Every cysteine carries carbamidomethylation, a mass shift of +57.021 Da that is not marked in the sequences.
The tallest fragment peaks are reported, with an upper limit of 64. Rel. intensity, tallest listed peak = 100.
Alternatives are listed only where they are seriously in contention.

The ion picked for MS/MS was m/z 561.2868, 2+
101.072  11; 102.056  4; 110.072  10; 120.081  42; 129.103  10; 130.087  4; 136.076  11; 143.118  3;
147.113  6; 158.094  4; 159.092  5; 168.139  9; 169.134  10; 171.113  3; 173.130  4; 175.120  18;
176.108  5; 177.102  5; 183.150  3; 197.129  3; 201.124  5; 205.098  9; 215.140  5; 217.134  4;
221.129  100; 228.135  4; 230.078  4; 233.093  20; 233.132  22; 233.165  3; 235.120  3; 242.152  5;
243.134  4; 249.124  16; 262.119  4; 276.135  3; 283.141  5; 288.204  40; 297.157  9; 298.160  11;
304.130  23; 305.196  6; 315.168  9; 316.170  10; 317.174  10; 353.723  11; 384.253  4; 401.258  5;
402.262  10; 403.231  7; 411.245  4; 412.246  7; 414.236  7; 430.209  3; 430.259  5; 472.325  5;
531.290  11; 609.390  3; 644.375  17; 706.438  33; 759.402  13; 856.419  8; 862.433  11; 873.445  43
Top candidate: TFNDLQDLR (prob. 99%)
Modified residues: none; Chemical formula: C48H76N14O17; Error: +6.9 ppm; Explained intensity: 48%; Neutral mass: 1120.559 Da; Specificity: one end was not made by the enzyme
Annotation: 101.072 -> imm Q; 120.081 -> imm F; 158.094 -> y1-NH3; 175.120 -> y1; 221.129 -> a2; 230.078 -> int. ND; 242.152 -> int. LQ; 249.124 -> b2; 262.119 -> int. FN; 288.204 -> y2; 403.231 -> y3; 531.290 -> y4; 644.375 -> y5; 759.402 -> y6; 856.419 -> y7-NH3; 873.445 -> y7

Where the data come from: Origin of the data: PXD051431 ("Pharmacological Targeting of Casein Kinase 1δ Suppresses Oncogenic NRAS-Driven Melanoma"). Species of origin: Homo sapiens. Conditions of this sample: strain: SK-MEL-103; material: cells; treatment: bait: FLAG-S-NRAS Q61R; extract: tandem affinity purification (anti-FLAG then S-protein). The protease here was trypsin. Fragment spectra were generated by HCD and measured on Q Exactive.